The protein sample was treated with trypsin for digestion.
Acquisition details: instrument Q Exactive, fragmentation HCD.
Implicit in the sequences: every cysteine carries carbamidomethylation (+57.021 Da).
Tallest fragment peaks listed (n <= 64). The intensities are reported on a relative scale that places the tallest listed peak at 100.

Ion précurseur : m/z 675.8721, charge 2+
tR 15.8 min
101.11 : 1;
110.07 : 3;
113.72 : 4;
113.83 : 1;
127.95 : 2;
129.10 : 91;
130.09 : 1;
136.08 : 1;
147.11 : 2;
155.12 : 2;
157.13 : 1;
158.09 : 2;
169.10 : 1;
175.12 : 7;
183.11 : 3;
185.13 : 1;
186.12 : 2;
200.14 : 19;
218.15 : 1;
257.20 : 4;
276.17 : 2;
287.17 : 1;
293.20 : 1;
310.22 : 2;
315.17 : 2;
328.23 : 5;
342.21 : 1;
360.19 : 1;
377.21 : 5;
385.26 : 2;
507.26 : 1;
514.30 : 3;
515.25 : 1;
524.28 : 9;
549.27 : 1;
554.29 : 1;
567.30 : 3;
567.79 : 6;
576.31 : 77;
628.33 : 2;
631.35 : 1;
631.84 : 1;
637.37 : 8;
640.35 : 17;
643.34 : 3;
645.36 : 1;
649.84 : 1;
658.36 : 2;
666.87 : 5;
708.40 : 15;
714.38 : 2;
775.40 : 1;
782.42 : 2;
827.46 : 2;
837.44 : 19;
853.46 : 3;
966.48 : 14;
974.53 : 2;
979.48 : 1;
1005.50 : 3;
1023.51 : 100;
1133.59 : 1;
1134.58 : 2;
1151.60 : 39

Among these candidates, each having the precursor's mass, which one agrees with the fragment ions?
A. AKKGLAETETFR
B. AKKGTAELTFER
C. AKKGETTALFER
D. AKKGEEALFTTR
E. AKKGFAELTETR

(D)
b and y ions matched: 9 for A, 9 for B, 11 for C, 20 for D and 10 for E.

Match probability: 99%
Matched peaks: K immonium 101.11; internal-AL-28 157.13; y1-17 158.09; y1 175.12; b2-17 183.11; internal-AL 185.13; internal-KG 186.12; b2 200.14; internal-KK 257.20; y2 276.17; b3-18 310.22; internal-KGE 315.17; b3 328.23; y3-17 360.19; y3 377.21; b4 385.26; y4-17 507.26; b5 514.30; y4 524.28; y10-18^2 567.30; y10-17^2 567.79; y10^2 576.31; y11-18^2 631.35; y11-17^2 631.84; y5 637.37; y11^2 640.35; b6 643.34; precursor-18^2 666.87; y6 708.40; b7 714.38; b8 827.46; y7 837.44; y8 966.48; b9 974.53; y9-18 1005.50; y9 1023.51; y10-18 1133.59; y10-17 1134.58; y10 1151.60